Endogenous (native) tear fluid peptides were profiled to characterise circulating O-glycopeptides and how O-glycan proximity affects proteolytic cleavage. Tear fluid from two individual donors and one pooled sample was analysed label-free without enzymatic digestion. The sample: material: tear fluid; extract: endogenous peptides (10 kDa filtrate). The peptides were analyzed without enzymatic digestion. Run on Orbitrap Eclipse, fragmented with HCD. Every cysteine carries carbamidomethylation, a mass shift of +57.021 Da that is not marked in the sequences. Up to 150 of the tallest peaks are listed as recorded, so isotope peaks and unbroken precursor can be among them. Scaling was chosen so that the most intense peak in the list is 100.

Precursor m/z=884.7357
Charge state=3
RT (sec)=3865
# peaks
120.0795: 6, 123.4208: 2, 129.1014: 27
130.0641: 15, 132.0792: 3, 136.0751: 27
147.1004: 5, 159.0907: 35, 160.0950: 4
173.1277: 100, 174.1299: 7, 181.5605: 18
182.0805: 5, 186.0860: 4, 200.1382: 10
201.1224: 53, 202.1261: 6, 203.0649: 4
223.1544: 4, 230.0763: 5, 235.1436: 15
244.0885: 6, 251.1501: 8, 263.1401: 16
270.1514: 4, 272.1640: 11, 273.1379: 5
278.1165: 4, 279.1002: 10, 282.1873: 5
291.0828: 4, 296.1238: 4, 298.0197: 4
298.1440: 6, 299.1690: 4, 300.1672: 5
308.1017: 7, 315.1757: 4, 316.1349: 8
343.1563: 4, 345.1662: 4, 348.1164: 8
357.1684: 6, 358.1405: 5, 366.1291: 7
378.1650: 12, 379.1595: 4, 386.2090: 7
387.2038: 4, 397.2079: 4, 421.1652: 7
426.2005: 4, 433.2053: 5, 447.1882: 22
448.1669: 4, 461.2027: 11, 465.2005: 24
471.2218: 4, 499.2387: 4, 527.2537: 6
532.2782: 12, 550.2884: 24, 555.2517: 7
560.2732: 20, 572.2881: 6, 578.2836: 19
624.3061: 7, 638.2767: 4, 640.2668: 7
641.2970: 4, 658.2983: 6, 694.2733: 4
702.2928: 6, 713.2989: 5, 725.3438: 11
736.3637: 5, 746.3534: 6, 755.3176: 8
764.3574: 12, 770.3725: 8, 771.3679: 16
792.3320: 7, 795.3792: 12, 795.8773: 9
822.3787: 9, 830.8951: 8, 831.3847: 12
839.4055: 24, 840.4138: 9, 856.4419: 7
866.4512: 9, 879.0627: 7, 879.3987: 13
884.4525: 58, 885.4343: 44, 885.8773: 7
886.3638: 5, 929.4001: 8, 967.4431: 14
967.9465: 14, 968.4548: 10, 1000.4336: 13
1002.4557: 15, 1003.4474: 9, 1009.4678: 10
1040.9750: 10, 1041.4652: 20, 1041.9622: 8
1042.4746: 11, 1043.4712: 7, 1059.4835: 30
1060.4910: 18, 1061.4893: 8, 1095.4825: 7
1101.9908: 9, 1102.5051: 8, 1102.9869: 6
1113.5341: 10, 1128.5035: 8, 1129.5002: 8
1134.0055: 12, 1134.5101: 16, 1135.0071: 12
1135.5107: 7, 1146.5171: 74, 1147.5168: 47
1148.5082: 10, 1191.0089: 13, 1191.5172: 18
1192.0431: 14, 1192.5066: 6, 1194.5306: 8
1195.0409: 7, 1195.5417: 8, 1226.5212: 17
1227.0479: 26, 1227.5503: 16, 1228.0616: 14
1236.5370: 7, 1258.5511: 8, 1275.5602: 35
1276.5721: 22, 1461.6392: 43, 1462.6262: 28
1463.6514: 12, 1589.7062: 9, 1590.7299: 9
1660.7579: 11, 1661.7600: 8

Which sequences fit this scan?
SLANWM[Oxidation]CLAKWESGYNTRATNY
Confidence: high
Other contenders: none

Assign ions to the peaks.
- y1 +Y, 182.0805
- y2 +N, 296.1238
- y5 +RAT, 624.3061
- y6 +T, 725.3438
- y7 +N, 839.4055
- y8 +Y, 1002.4557
- y9 +G, 1059.4835
- y10 +S, 1146.5171
- y11 +E, 1275.5602
- y11++, 638.2767
- y12 +W, 1461.6392
- y13 +K, 1589.7062
- y13++, 795.3792
- y14 +A, 1660.7579
- y14++, 830.8951
- y16++ +CL, 967.4431
- y17++ +M[Oxidation], 1040.9750
- y18++ +W, 1134.0055
- y19++ +N, 1191.0089
- y20++ +A, 1226.5212
- b2 +SL, 201.1224
- b3 +A, 272.1640
- b4 +N, 386.2090
- b5 +W, 572.2881
- b19++, 1128.5035
- y2-NH3, 279.1002
- y3-H2O, 379.1595
- y7-NH3, 822.3787
- y9-H2O, 1041.4652
- y10-NH3, 1129.5002
- y11-NH3, 1258.5511
- b5-NH3, 555.2517
- b6-NH3, 702.2928
- b21-H2O++, 1227.0479
- a2, 173.1277
- prec-NH3+++, 879.0627
- int. AN, 186.0860
- int. AK, 200.1382
- int. LAN, 299.1690
- int. NWM[Oxidation], 448.1669
- imm(Y), 136.0751
- imm(W), 159.0907
- imm(W) isotope, 160.0950
- a2 isotope, 174.1299
- b2 isotope, 202.1261
- y13++ isotope, 795.8773
- y7 isotope, 840.4138
- prec-NH3+++ isotope, 879.3987
- y16++ isotope, 967.9465
- y16++ 2nd isotope, 968.4548
- y9-H2O isotope, 1042.4746
- y9-H2O 2nd isotope, 1043.4712
- y9 isotope, 1060.4910
- y9 2nd isotope, 1061.4893
- y18++ isotope, 1134.5101
- y18++ 2nd isotope, 1135.0071
- y18++ 3rd isotope, 1135.5107
- y10 isotope, 1147.5168
- y19++ isotope, 1191.5172
- b21-H2O++ isotope, 1227.5503
- b21-H2O++ 2nd isotope, 1228.0616
- y11 isotope, 1276.5721
- y14 isotope, 1661.7600

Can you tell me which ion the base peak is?
m/z 173.1277 is identified as a2, representing the first 2 residues (SL), charge 1+, minus CO.

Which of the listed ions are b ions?
b2, b3, b4, b5 and b19.